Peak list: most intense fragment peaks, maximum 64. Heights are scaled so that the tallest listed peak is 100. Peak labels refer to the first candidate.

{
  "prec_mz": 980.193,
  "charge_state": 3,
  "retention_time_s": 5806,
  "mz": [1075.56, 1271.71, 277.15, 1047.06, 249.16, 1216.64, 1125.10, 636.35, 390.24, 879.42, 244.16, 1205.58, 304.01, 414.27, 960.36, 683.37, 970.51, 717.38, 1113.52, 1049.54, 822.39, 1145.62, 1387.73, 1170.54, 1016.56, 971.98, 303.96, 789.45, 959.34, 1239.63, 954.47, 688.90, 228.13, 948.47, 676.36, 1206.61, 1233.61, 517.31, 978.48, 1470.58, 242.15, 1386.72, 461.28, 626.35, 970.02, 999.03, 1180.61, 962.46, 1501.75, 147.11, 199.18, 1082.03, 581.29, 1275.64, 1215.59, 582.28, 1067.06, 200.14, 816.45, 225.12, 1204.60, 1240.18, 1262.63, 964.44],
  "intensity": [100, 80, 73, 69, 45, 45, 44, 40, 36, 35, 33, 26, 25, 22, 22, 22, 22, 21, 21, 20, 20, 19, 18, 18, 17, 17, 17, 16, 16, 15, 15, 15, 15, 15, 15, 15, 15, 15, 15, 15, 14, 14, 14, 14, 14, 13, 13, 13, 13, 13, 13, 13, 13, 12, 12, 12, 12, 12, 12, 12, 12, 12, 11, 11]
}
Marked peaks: 147.11 [y1], 244.16 [y2], 414.27 [y4], 626.35 [y6], 683.37 [y7], 1271.71 [y13], 636.35 [y13++], 1386.72 [y14], 1501.75 [y15], 970.02 [y19++], 1047.06 [y21++], 1075.56 [y22++], 1125.10 [y23++], 1239.63 [y25++], 277.15 [b2], 390.24 [b3], 461.28 [b4], 789.45 [b7], 1067.06 [y22-NH3++], 1180.61 [y24-NH3++], 1387.73 [b28-H2O++], 249.16 [a2], 200.14 [int. QV-CO], 228.13 [int. QV], 970.51 [y19++ isotope]
Match: YIIATQVGPGPQVLDDPGAHLLGPDGLPK - 99%
Share of listed intensity explained: 54%
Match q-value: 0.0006
Protein: Diphosphomevalonate decarboxylase (MVD, Q0P570)
Precursor neutral mass: 2937.557 Da
Residues whose order the peaks leave open: Y1-I2, T5-Q6, P9-G10, P11-L14, P17-L22, P24-D25, G26-L27

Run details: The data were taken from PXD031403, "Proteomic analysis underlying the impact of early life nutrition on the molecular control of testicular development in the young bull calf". Sample organism: Bos taurus. Experimental condition: material: testes parenchyma. The peptides come from proteins digested with trypsin. The fragmentation method was HCD, and the measurements were made on Q Exactive.